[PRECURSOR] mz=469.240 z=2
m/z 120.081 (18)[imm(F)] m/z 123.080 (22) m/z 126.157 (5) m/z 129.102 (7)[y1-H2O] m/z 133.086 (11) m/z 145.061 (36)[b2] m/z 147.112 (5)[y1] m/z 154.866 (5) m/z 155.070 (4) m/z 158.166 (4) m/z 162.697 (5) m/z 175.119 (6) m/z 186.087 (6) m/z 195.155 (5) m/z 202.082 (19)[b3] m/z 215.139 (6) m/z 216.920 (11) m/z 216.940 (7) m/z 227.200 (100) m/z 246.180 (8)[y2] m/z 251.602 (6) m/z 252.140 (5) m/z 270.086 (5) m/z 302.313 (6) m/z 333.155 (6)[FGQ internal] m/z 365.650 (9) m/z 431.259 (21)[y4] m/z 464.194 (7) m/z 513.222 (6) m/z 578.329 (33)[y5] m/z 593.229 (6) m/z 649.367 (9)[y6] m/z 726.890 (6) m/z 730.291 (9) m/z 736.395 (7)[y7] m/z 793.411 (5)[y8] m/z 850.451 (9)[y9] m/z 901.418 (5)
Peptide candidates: {"SGGSAFGQVK": 0.99}
Modifications: none; Molecular formula: C40H64N12O14; Calculated mass: 936.4665 Da; Explained intensity: 41%; Bonds covered: 8 of 9; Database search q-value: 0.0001

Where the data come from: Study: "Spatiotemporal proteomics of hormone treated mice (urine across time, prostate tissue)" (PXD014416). The analysed material came from Mus musculus. Sample details: material: prostate; treatment: untreated; time: 8 weeks. The proteins had been digested by trypsin. Measured on Q Exactive (HCD).